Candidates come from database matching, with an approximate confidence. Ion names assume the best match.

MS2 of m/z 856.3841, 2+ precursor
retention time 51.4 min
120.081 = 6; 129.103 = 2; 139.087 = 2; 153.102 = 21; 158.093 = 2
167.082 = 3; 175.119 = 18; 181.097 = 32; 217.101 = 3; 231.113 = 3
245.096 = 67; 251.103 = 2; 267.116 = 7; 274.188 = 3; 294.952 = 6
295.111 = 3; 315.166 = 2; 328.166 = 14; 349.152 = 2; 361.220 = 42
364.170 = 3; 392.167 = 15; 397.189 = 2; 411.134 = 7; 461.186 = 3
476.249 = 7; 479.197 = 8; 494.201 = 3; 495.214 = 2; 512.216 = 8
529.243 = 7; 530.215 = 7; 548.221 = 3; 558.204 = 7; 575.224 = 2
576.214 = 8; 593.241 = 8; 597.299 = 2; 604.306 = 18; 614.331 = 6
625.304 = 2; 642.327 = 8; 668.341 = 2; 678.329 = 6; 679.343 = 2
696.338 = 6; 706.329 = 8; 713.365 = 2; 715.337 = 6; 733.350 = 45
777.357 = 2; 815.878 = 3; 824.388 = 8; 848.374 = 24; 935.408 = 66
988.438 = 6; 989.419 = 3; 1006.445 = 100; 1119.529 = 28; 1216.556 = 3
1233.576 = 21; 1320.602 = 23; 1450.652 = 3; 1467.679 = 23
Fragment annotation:
175.119 y1+ +R
274.188 y2+ +V
361.220 y3+ +S
476.249 y4+ +D
604.306 y5+ +Q
733.350 y6+ +E
848.374 y7+ +D
935.408 y8+ +S
1006.445 y9+ +A
1119.529 y10+ +L
1233.576 y11+ +N
1320.602 y12+ +S
1467.679 y13+ +F
245.096 b2+ +PM[+15.9949]
392.167 b3+ +F
479.197 b4+ +S
593.241 b5+ +N
706.329 b6+ +L
777.357 b7+ +A
158.093 y1-NH3+
715.337 y6-H2O+
988.438 y9-H2O+
989.419 y9-NH3+
495.214 y9-NH3++
1216.556 y11-NH3+
1450.652 y13-NH3+
181.097 b2-CH4SO+
328.166 b3-CH4SO+
461.186 b4-H2O+
529.243 b5-CH4SO+
575.224 b5-H2O+
576.214 b5-NH3+
642.327 b6-CH4SO+
713.365 b7-CH4SO+
217.101 a2+
364.170 a3+
678.329 a6+
824.388 prec-CH4SO++
267.116 int M[+15.9949]F-CO
295.111 int M[+15.9949]F
315.166 int SNL
349.152 int FSN
120.081 immonium F
Assignment: PM[+15.9949]FSNLASDEQDSVR
Confidence in the match: very high
Calculated mass: 1710.7519 Da
Mass error: +1.0 ppm
Share of listed intensity explained: 87%
Taxon: Homo sapiens
Observed mass: 1710.754 Da
Residues the ladder does not order: P1-M2

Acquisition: The biological source of the sample is Homo sapiens. The peptide ions were fragmented by HCD.